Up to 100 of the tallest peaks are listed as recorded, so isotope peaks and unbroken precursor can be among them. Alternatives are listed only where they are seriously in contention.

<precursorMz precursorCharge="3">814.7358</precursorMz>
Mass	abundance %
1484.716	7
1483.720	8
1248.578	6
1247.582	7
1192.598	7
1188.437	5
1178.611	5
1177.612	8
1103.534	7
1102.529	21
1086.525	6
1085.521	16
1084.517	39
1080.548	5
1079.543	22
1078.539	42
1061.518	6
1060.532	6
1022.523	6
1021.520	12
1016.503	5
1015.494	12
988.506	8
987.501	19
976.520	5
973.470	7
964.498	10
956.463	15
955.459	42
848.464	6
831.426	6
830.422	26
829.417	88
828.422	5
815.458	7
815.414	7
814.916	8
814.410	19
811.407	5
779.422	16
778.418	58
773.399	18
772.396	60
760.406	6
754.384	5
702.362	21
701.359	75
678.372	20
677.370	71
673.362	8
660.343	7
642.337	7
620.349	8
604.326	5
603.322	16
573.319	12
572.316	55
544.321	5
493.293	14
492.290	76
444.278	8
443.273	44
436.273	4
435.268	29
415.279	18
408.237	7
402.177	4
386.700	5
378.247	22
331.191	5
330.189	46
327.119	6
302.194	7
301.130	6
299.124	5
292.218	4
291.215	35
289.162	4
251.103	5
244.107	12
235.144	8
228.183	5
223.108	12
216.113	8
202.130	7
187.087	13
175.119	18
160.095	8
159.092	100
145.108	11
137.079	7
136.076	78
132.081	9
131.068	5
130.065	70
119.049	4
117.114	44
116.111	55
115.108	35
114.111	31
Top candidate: [iTRAQ4plex]-GQIEEAGWSYVGGWTGQGGSK[iTRAQ4plex] (0.99)
PTMs: an iTRAQ 4-plex tag on the N-terminus and an iTRAQ 4-plex tag on K21 | Formula: C103[13C]6H160N28[15N]2O34 | Monoisotopic mass: 2441.1855 Da | Precursor error: +0.0 ppm | Cleavages seen: 20 of 20 | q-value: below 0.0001 | Source protein: ATP-dependent 6-phosphofructokinase, muscle type (Pfkm, P47857) | Residues: 446-466 | Organism: Mus musculus | Measured neutral mass: 2441.186 Da
Fragment ions:
  114.11 reporter
  115.11 reporter
  116.11 reporter
  117.11 reporter
  136.08 immonium Y
  137.08 immonium Y 13C
  145.11 cleaved tag
  159.09 immonium W
  160.10 immonium W 13C
  202.13 b1
  216.11 internal-GW-CO
  223.11 internal-SY-CO
  244.11 internal-GW
  251.10 internal-SY
  291.22 y1
  292.22 y1 13C
  301.13 internal-GGW
  302.19 a2
  330.19 b2
  331.19 b2 13C
  378.25 y2
  402.18 internal-AGWS
  415.28 a3
  435.27 y3
  436.27 y3 13C
  443.27 b3
  444.28 b3 13C
  492.29 y4
  493.29 y4 13C
  544.32 a4
  572.32 b4
  573.32 b4 13C
  603.32 y5-NH3
  604.33 y5-NH3 13C
  620.35 y5
  660.34 y6-NH3
  673.36 a5
  677.37 y6
  678.37 y6 13C
  701.36 b5
  702.36 b5 13C
  754.38 b6-H2O
  760.41 y7-H2O
  772.40 b6
  773.40 b6 13C
  778.42 y7
  779.42 y7 13C
  811.41 b7-H2O
  829.42 b7
  830.42 b7 13C
  831.43 b7 13C2
  964.50 y8
  987.50 a8
  988.51 a8 13C
  1015.49 b8
  1016.50 b8 13C
  1021.52 y9
  1022.52 y9 13C
  1060.53 y10-H2O
  1061.52 y10-NH3
  1078.54 y10
  1079.54 y10 13C
  1080.55 y10 13C2
  1084.52 b9-H2O
  1085.52 b9-H2O 13C
  1086.53 b9-H2O 13C2
  1102.53 b9
  1103.53 b9 13C
  1177.61 y11
  1178.61 y11 13C
  1247.58 b10-H2O
  1248.58 b10-H2O 13C

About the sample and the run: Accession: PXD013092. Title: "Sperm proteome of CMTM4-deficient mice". Sample: Mus musculus. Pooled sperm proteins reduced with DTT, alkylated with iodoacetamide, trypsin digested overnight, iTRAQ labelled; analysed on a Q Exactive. Sample details: material: sperm; itraq mix: Cmtm4 knockout and wild type. Proteolysis was carried out with trypsin. MS used: Q Exactive.